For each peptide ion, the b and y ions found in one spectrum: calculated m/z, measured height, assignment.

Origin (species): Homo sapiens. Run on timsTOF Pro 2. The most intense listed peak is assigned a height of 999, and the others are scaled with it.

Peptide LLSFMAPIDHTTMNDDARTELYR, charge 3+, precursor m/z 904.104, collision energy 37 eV
- 314.207(443) <b3>
- 454.751(721) <y7^2>
- 512.265(999) <y8^2>
- 592.316(126) <b5>
- 663.353(493) <b6>
- 793.367(139) <y13^2>
- 873.490(443) <b8>
- 988.517(126) <b9>
- 1015.477(392) <b18^2>
- 1024.479(632) <y17^2>
- 1059.997(139) <y18^2>
- 1125.518(911) <y19^2>
- 1199.052(126) <y20^2>
- 1268.596(126) <b22^2>

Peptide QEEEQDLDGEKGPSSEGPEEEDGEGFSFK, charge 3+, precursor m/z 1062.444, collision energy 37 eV
- 381.213(393) <y3>
- 585.303(344) <y5>
- 685.791(999) <y12^2>
- 771.367(164) <y7>
- 778.823(164) <y14^2>
- 1099.972(557) <y21^2>
- 1157.485(410) <y22^2>
- 1214.027(180) <y23^2>
- 1271.541(786) <y24^2>
- 1400.091(180) <y26^2>
- 1529.134(164) <y28^2>

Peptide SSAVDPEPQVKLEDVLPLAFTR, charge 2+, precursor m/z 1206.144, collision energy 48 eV
- 460.204(931) <b5>
- 686.299(272) <b7>
- 704.409(999) <y6>
- 817.493(477) <y7>
- 1160.631(250) <y10>
- 1273.715(726) <y11>
- 1401.810(545) <y12>

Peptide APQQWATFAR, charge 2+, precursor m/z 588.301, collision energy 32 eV
- 297.156(490) <b3>
- 393.224(100) <y3>
- 494.272(490) <y4>
- 565.309(536) <y5>
- 611.294(509) <b5>
- 751.389(963) <y6>
- 879.447(999) <y7>
- 1007.506(245) <y8>
- 1104.558(100) <y9>

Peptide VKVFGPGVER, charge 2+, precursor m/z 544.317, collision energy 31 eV
- 228.171(999) <b2>
- 327.239(257) <b3>
- 403.230(398) <y3>
- 460.251(239) <y4>
- 474.307(67) <b4>
- 531.329(411) <b5>
- 557.304(61) <y5>
- 614.326(564) <y6>
- 761.394(552) <y7>
- 860.462(405) <y8>
- 913.514(153) <b9>

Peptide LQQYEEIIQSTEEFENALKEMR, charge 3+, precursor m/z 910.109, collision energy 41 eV
- 242.150(156) <b2>
- 306.159(999) <y2>
- 338.694(791) <y5^2>
- 370.208(428) <b3>
- 435.202(597) <y3>
- 533.272(311) <b4>
- 563.297(623) <y4>
- 662.314(285) <b5>
- 676.381(298) <y5>
- 698.332(545) <y11^2>
- 748.856(726) <y12^2>
- 792.372(260) <y13^2>
- 856.401(610) <y14^2>
- 861.461(376) <y7>
- 904.441(441) <b7>
- 912.943(143) <y15^2>
- 969.485(506) <y16^2>
- 990.504(532) <y8>
- 1017.525(143) <b8>
- 1034.007(610) <y17^2>
- 1098.528(260) <y18^2>
- 1137.572(272) <y9>
- 1180.060(688) <y19^2>
- 1232.616(260) <b10>
- 1244.089(739) <y20^2>
- 1266.615(272) <y10>
- 1395.657(714) <y11>
- 1496.705(285) <y12>

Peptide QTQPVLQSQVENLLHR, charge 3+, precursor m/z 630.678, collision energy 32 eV
- 230.114(310) <b2>
- 312.178(325) <y2>
- 326.698(83) <y5^2>
- 358.172(280) <b3>
- 425.262(863) <y3>
- 455.225(333) <b4>
- 538.346(76) <y4>
- 548.299(999) <y9^2>
- 554.293(197) <b5>
- 612.328(522) <y10^2>
- 652.389(182) <y5>
- 667.377(454) <b6>
- 668.870(401) <y11^2>
- 766.931(560) <y13^2>
- 781.432(583) <y6>
- 795.436(159) <b7>
- 858.457(182) <b15^2>
- 880.500(98) <y7>
- 881.484(166) <y15^2>
- 1008.559(182) <y8>
- 1010.527(98) <b9>
- 1095.591(386) <y9>
- 1223.649(151) <y10>
- 1336.733(76) <y11>
- 1435.802(182) <y12>

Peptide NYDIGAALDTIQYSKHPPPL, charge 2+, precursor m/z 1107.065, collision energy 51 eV
- 229.155(213) <y2>
- 278.114(393) <b2>
- 326.207(426) <y3>
- 393.140(377) <b3>
- 423.260(999) <y4>
- 506.225(639) <b4>
- 560.319(475) <y5>
- 634.283(573) <b6>
- 688.414(180) <y6>
- 705.320(377) <b7>
- 818.404(540) <b8>
- 1034.479(360) <b10>
- 1066.568(442) <y9>
- 1280.700(655) <y11>
- 1395.727(688) <y12>
- 1438.685(393) <b13>
- 1508.811(655) <y13>

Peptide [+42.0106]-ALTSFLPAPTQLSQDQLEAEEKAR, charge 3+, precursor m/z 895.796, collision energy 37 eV
- 328.187(136) <b3>
- 374.251(110) <y3>
- 415.219(209) <b4>
- 503.294(52) <y4>
- 562.287(559) <b5>
- 632.336(52) <y5>
- 675.371(282) <b6>
- 703.373(241) <y6>
- 772.424(272) <b7>
- 832.416(52) <y7>
- 921.963(58) <y16^2>
- 945.500(199) <y8>
- 957.482(58) <y17^2>
- 1006.008(999) <y18^2>
- 1062.550(387) <y19^2>
- 1073.559(277) <y9>
- 1136.084(152) <y20^2>
- 1179.600(220) <y21^2>
- 1230.124(68) <y22^2>
- 1403.676(52) <y12>
- 1516.760(204) <y13>

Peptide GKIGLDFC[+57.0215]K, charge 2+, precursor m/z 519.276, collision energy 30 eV
- 299.208(55) <b3>
- 307.143(835) <y2>
- 356.229(233) <b4>
- 454.212(967) <y3>
- 469.313(114) <b5>
- 569.239(953) <y4>
- 584.340(219) <b6>
- 682.323(356) <y5>
- 731.409(192) <b7>
- 739.344(999) <y6>
- 852.428(524) <y7>